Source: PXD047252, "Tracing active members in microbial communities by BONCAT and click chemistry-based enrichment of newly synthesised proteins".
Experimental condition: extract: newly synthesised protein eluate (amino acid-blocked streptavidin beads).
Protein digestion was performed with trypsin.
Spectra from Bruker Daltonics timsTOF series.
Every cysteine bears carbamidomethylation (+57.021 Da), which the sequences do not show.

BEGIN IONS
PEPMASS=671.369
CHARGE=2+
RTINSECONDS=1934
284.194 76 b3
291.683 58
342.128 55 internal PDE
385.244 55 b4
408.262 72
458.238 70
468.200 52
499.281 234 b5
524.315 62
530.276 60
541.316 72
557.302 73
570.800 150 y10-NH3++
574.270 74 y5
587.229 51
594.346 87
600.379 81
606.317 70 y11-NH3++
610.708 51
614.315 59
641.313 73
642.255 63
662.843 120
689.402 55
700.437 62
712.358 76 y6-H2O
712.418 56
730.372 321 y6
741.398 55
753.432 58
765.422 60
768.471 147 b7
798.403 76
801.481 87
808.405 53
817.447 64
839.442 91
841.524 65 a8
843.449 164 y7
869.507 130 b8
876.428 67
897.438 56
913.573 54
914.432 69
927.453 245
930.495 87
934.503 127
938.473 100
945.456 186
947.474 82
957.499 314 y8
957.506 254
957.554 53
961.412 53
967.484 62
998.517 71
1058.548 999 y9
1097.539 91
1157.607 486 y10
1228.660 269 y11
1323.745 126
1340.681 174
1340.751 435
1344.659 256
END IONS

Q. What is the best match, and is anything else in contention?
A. IAVTNLRTPDEI
Certainty: 0.99